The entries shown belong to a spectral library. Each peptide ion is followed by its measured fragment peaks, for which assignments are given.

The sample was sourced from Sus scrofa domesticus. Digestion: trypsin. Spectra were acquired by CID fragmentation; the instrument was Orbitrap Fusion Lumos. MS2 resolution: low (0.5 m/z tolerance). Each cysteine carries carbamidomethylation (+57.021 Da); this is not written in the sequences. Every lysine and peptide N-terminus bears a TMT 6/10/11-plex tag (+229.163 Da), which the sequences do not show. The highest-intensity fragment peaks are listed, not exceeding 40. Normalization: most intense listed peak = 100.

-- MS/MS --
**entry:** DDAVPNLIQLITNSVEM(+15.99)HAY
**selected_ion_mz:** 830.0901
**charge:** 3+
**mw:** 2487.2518
477.84/15 [b7++]
534.36/22 [y9++ or b8++]
537.16/8 [y4+]
598.57/16
630.18/31 [b4+]
631.24/10 [b4+ isotope]
655.01/100 [b10++]
666.20/22 [y5+]
667.40/11
711.56/60 [b11++ or y12++]
740.22/10
746.38/14
752.58/8
753.55/8
762.14/55 [b12++]
763.96/24
765.11/11
766.18/8
769.85/30
808.92/18
812.34/7
818.58/10
852.20/12 [y7+]
853.60/18 [b14-H2O++]
862.79/26 [b14++]
903.27/25
949.19/8 [y8-NH3+]
954.36/12 [b7+]
955.37/7 [b7+ isotope]
966.28/22 [y8+]
967.24/12 [y8+ isotope]
968.21/10
1050.37/16
1051.34/7
1067.41/42 [y9+ or b8+]
1068.40/22
1069.36/10
1180.22/16 [y10+]
1181.44/10
1421.65/8 [b11+ or y12+]
Certainty: 98%